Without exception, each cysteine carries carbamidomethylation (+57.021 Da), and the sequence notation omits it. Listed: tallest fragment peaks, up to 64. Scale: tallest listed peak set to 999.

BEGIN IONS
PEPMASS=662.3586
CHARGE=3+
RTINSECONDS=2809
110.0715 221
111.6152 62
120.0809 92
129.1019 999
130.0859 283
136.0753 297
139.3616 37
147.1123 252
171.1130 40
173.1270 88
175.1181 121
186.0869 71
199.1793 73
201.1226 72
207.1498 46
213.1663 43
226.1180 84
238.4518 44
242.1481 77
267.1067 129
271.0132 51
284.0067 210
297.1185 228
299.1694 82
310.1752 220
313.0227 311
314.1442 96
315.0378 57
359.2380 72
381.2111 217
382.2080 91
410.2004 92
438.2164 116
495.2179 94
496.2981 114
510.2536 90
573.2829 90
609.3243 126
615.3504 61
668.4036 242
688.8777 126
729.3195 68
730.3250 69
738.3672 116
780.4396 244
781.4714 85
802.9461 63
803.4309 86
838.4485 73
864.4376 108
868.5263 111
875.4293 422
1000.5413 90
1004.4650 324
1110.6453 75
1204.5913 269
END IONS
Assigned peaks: 147.1123 = y_1 | 310.1752 = y_2 | 381.2111 = y_3 | 510.2536 = y_4 | 609.3243 = y_5 | 738.3672 = y_6 | 875.4293 = y_7 | 438.2164 = y_7^2 | 1004.4650 = y_8 | 1204.5913 = y_10 | 668.4036 = b_6 | 868.5263 = b_8 | 1110.6453 = b_10 | 688.8777 = b_12^2 | 802.9461 = b_14^2 | 838.4485 = b_15^2 | 129.1019 = y_1-18 | 130.0859 = y_1-17 | 615.3504 = b_11-18^2 | 173.1270 = int(LS-28) | 186.0869 = int(QG) | 201.1226 = int(LS) | 242.1481 = int(LQ) | 267.1067 = int(EH) | 299.1694 = int(LQG) | 314.1442 = int(QGQ) | 495.2179 = int(EHEV) | 110.0715 = imm H | 136.0753 = imm Y
Proposed peptides:
  KLQGQLLSIEHEVEAYK (confident)
Modified residues: none | Formula: C89H145N23O28 | Matched intensity: 67% | Bond coverage: 11 of 16 | Protein: Dynamin-3 (DNM3, Q9UQ16) | Residues: 299-315 | Protein's organism: Homo sapiens | Observed mass: 1984.054 Da

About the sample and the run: The sample was prepared from Homo sapiens. The spectra were recorded with HCD fragmentation.